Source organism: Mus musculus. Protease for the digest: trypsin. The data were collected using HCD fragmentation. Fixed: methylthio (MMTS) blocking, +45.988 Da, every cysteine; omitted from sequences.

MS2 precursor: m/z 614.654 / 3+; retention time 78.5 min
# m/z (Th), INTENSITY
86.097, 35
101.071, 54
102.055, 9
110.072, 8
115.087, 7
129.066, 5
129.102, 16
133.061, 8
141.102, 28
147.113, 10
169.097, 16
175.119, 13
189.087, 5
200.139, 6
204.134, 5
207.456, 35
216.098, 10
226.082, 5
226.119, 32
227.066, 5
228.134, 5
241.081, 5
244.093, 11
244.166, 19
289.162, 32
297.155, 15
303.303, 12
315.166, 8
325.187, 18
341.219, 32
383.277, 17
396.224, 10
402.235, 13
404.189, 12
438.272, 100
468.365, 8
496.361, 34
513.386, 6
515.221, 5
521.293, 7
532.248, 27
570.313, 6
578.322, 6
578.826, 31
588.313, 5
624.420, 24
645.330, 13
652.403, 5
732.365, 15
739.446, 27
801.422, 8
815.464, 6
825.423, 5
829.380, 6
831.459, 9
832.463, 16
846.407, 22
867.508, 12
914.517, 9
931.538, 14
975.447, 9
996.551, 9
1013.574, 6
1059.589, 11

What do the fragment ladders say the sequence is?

The precursor appears at m/z 614.654 with charge 3+; its neutral mass is 1840.940 Da.

In the y series, reading runs from the C-terminus and begins at water plus a proton (19.018):
y1 175.119: +156.101 = R
y2 289.162: +114.043 = N
y3 404.189: +115.027 = D
y4 532.248: +128.059 = Q
y5 645.330: +113.082 = L/I
y6 732.365: +87.035 = S
y7 846.407: +114.042 = N
y8 975.447: +129.040 = E
Beyond the last y ion, up to the whole peptide (MH+): 866.50 = residues left unassigned

The b ladder begins at 1.007 (a proton) and is read from the N-terminus:
b(n) 383.277: +382.270 = residues left unassigned
b(n) 496.361: +113.084 = L/I
b(n) 624.420: +128.059 = Q
b(n) 739.446: +115.026 = D
b(n) 867.508: +128.062 = Q
b(n) 996.551: +129.043 = E

Combined: (382.270 Da)LQDQENSLQDNR. These steps give only the mass of each gap. Leu and Ile weigh the same, so both are written L.

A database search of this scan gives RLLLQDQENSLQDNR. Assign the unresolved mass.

- RLL: calculated 382.269, observed 382.270
The whole peptide comes to 1840.939 Da, against 1840.940 measured.

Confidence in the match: confident
Peaks accounted for: imm. Q = 101.07 | imm. L/I = 86.10 | b4 = 496.36 | y2 = 289.16 | y4 = 532.25 | b6 = 739.45 | b5 = 624.42 | y7 = 846.41 | b3 = 383.28 | y6 = 732.37 | int. NSL-H2O = 297.16 | y5 = 645.33 | y1 = 175.12 | b7 = 867.51 | y3 = 404.19 | b8 = 996.55 | y8 = 975.45 | imm. E = 102.06 | a4 = 468.37 | int. NSL = 315.17 | y7-NH3 = 829.38 | b14-H2O++ = 825.42 | y4-NH3 = 515.22